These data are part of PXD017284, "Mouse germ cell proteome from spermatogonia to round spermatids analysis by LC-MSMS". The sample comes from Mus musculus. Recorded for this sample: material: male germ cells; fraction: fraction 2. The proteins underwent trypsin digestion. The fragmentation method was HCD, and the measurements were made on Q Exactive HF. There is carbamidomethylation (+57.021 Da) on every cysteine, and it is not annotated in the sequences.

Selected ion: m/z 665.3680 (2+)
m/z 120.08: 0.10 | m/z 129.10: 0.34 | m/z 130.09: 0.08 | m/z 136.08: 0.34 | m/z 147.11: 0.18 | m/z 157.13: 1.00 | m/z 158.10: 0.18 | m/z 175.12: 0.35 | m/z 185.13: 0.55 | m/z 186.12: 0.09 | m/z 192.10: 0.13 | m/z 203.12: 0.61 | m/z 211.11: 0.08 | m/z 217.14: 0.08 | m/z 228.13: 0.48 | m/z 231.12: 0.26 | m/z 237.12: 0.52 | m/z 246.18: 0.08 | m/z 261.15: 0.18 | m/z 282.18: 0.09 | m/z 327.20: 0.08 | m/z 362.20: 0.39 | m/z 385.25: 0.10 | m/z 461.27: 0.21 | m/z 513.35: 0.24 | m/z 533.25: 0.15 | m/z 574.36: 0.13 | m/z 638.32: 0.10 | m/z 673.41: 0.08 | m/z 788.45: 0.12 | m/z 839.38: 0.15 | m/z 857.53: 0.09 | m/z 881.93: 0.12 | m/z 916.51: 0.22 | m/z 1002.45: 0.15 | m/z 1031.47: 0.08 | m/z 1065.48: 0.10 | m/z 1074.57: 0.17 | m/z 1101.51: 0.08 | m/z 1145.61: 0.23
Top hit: AIAGTGAN[+0.9840]VIVTGGK, probability 98%
Mods: deamidation on N8
Theoretical neutral mass: 1328.7300 Da
Mass error: -6.4 ppm
Bonds covered: 10 of 14
Precursor neutral mass: 1328.721 Da
Peak annotations: 129.10 = y1-H2O; 130.09 = y1-NH3; 147.11 = y1; 157.13 = a2; 185.13 = b2; 186.12 = y2-H2O; 261.15 = y3; 362.20 = y4; 461.27 = y5; 574.36 = y6; 673.41 = y7; 788.45 = y8; 916.51 = y10; 1074.57 = y12; 1145.61 = y13